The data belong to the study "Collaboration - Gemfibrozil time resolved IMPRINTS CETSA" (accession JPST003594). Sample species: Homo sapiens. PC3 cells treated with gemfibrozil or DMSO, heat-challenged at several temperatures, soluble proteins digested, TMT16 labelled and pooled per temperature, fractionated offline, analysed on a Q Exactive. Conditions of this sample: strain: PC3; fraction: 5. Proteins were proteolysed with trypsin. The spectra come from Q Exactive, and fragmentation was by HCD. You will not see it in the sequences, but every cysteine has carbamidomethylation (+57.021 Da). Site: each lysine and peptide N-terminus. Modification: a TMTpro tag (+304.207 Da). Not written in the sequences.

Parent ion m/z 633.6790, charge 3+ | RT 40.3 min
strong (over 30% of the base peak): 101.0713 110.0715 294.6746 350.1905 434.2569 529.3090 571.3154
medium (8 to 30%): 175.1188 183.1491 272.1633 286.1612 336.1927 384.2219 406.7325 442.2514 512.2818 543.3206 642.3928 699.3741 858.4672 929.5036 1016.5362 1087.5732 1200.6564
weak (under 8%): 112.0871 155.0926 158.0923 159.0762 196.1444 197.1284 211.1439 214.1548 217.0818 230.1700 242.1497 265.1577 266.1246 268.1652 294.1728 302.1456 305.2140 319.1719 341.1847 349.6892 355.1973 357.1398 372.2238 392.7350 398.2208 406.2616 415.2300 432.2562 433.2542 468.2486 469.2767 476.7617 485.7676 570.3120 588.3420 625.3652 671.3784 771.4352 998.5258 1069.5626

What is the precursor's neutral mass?
First m/z − 1.00728, then × 3: 1898.015 Da.

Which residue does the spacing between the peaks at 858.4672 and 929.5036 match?
Difference 71.0364, in line with alanine (A) (residue mass 71.0371).

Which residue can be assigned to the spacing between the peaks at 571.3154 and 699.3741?
The gap amounts to 128.0587; the matching residue is glutamine (Q) at residue mass 128.0586.

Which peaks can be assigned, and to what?
175.12	y1
319.17	y3
432.26	y4
529.31	y5
265.16	y5(2+)
642.39	y6
771.44	y7
858.47	y8
929.50	y9
1016.54	y10
1087.57	y11
1200.66	y12
434.26	b1
571.32	b2
286.16	b2(2+)
699.37	b3
350.19	b3(2+)
406.73	b4(2+)
442.25	b5(2+)
485.77	b6(2+)
158.09	y1-NH3
302.15	y3-NH3
415.23	y4-NH3
512.28	y5-NH3
625.37	y6-NH3
998.53	y10-H2O
1069.56	y11-H2O
341.18	b3-H2O(2+)
398.22	b4-NH3(2+)
476.76	b6-H2O(2+)
406.26	a1
543.32	a2
671.38	a3
159.08	internal AS
183.15	internal LP-CO
211.14	internal LP
214.15	internal QL-CO
217.08	internal SE
242.15	internal QL
266.12	internal HQ
268.17	internal PLG
355.20	internal PLGS
101.07	Q immonium
110.07	H immonium
112.09	R-NH3 immonium
305.21	intact tag

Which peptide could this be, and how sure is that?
{"EHQLASASELPLGSR": "99%"}

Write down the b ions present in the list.
b1, b2, b3, b4, b5 and b6.

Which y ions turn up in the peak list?
y1, y3, y4, y5, y6, y7, y8, y9, y10, y11 and y12.

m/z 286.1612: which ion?
The peak at m/z 286.1612 comes from b2(2+), that is, the first 2 residues (EH), charge 2+.